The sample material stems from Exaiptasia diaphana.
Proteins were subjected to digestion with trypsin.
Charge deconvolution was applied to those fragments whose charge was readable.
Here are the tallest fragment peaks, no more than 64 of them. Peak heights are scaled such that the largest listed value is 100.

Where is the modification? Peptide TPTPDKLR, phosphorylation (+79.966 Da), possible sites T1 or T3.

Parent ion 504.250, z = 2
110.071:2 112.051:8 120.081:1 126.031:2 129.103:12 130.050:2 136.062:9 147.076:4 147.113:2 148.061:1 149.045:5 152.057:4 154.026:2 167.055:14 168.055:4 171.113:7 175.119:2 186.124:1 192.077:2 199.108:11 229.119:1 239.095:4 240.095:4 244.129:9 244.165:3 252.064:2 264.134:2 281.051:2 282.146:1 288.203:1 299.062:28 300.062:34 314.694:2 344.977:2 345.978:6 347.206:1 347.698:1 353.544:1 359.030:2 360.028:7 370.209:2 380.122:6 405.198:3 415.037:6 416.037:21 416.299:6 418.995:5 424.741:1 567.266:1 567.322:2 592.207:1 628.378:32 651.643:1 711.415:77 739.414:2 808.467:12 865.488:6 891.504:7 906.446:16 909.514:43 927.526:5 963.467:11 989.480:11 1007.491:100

It sits on T3: TPT(+79.97)PDKLR. Judged by b2+ at 199.108, y6++ at 405.198 and y7+ at 906.446, the fit is to T3 and not to T1.

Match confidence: firm
Annotated peaks:
171.113  a2+
175.119  y1+
199.108  b2+
282.146  b3-H3PO4+
288.203  y2+
314.694  y5++
380.122  b3+
405.198  y6++
416.299  y3+
592.207  b5+
628.378  y5+
711.415  y6-H3PO4+
808.467  y7-H3PO4+
906.446  y7+
1007.491  parent+